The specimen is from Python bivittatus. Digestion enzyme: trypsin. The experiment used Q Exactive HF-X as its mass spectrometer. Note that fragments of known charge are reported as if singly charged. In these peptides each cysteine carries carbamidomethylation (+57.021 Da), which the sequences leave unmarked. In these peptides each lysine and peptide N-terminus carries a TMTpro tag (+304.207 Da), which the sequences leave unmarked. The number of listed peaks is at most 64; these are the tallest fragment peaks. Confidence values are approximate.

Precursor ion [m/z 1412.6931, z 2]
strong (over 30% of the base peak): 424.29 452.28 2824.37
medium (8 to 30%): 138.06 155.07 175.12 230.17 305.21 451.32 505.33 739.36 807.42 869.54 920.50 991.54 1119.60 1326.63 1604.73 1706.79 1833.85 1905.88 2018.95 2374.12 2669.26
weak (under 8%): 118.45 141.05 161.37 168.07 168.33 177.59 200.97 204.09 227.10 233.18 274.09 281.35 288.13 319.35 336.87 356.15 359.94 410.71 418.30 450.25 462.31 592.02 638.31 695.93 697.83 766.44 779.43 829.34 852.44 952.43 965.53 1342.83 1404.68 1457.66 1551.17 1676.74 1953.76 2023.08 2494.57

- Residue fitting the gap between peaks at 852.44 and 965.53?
  Measured gap 113.09 versus residue mass 113.08: a match to leucine or isoleucine (L/I).

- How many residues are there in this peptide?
  A total of 21 residues.

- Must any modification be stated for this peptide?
  Modifications to report: none.

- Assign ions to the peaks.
  y1 at 175.12 | y3 at 450.25 | y5 at 638.31 | y6 at 739.36 | y7 at 852.44 | y8 at 965.53 | y11 at 1326.63 | y12 at 1457.66 | y13 at 1604.73 | y15 at 1833.85 | b1 at 452.28 | b4 at 807.42 | b5 at 920.50 | b6 at 991.54 | b7 at 1119.60 | a1 at 424.29 | a4 at 779.43 | precursor at 2824.37 | int(PE) at 227.10 | int(PEE) at 356.15 | tag ion at 305.21

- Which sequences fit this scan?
    FPEELAQTFMSCNLITGMFQR	almost certain, 99%

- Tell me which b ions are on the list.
  b1, b4, b5, b6 and b7.

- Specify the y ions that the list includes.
  y1, y3, y5, y6, y7, y8, y11, y12, y13 and y15.

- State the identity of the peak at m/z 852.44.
  Peak m/z 852.44 -> y7: the last 7 residues (ITGMFQR), charge 1+.